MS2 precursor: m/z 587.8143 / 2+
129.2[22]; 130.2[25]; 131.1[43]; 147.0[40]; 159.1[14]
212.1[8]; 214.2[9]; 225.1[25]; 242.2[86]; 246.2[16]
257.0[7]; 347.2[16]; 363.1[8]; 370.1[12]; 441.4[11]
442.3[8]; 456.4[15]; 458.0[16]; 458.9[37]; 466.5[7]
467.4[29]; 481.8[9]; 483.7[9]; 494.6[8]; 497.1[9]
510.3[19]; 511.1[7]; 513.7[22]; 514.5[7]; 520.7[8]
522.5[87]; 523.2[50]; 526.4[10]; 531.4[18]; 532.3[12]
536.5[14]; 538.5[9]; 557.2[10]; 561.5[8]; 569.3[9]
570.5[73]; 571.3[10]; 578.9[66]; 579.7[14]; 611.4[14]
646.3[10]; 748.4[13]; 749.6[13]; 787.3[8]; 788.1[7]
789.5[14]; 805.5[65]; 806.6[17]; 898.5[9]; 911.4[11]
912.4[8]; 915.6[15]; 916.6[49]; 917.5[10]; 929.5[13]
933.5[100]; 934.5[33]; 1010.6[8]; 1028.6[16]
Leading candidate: LQQGHTYTVK
Match probability: 0.99
Not ruled out: n/a
PTMs: none
Elemental formula: C52H83N15O16
Intensity explained: 49%
Bonds covered: 9 of 9
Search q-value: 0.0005
Organism: Ruminiclostridium cellulolyticum
Neutral mass: 1173.614 Da
Specificity: one end was not made by the enzyme
Residues the ladder does not order: none
Fragment matches: y1-H2O (129.2), y1-NH3 (130.2), y1 (147.0), a2 (214.2), b2-NH3 (225.1), b2 (242.2), y2 (246.2), y3 (347.2), b3 (370.1), y8++ (467.4), y4 (510.3), y9++ (531.4), prec-H2O++ (578.9), y5 (611.4), y6 (748.4), y7 (805.5), y7 13C (806.6), b8-H2O (911.4), b8 (929.5), y8 (933.5), y8 13C (934.5), b9-H2O (1010.6), b9 (1028.6)

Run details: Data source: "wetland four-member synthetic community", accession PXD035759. Experimental condition: organism: Ruminiclostridium cellulolyticum + Desulfovibrio vulgaris + Methanospirillum hungatei + Methanosaeta concilii; strain: H10 + Hildenborough + JF-1 + GP6; material: cells (quad-culture cell pellet); medium: modified VM medium with 10 g/L cellulose. Cleavage enzyme: trypsin. Recorded with HCD fragmentation (instrument: LTQ Orbitrap Elite). Fragment masses are of low resolution, good to about 0.5 m/z.